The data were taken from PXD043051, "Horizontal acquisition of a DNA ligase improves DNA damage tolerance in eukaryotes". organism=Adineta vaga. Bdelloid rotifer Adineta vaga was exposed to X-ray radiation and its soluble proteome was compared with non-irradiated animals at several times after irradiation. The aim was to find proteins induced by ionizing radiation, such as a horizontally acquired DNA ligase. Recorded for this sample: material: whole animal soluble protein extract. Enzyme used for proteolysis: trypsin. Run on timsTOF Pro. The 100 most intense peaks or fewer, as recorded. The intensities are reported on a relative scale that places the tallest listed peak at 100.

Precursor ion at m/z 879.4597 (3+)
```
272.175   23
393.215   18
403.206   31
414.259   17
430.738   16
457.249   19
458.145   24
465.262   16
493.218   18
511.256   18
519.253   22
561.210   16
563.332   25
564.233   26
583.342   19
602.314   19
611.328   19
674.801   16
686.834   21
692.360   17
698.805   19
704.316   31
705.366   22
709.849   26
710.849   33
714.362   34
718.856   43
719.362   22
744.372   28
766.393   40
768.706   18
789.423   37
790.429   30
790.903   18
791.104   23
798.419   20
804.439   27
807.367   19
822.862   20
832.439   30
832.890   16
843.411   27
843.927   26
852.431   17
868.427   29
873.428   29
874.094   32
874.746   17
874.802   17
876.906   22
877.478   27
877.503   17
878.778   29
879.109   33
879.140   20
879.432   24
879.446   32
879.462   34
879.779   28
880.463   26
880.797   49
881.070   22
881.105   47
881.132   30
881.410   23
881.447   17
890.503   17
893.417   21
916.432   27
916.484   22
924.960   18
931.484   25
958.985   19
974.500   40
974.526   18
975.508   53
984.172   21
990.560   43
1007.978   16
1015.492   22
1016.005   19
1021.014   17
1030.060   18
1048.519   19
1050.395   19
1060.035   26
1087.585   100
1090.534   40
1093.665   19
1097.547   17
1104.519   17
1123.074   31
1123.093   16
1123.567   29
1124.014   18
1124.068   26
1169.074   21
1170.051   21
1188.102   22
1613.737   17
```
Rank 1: DLHNISQLDLADTIINAPEVAFAR (prob. 90%)
Molecular formula: C116H186N32O38; Error: -1.3 ppm; Cleavages seen: 7 of 23; Residues the ladder does not order: D1-T13, V20-R24
Explained peaks: y8^2 430.738, y5 563.332, b11-17^2 602.314, y6 692.360, b13-18^2 709.849, b13^2 718.856, b13^2+i 719.362, b14-18^2 766.393, y7 789.423, y7+i 790.429, precursor^3 879.462, y9 974.500, y10 1087.585